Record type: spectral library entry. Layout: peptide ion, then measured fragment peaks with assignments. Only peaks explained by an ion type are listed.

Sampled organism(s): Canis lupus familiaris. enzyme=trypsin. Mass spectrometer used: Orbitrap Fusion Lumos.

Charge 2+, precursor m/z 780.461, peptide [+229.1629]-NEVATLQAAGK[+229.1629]
230.171 100 tag ion
316.219 8 a1
344.214 30 b1
376.277 25 y1
433.299 38 y2
445.263 16 a2
473.258 83 b2
504.337 33 y3
572.328 50 b3
575.375 34 y4
643.365 37 b4
686.408 10 y5-NH3
703.433 27 y5
726.401 12 b5-H2O
744.414 49 b5
816.520 24 y6
839.488 10 b6-H2O
857.500 24 b6
917.571 21 y7
985.559 35 b7
988.607 35 y8
1056.598 28 b8
1087.672 15 y9
1127.635 14 b9
1216.716 8 y10
Reliability: confident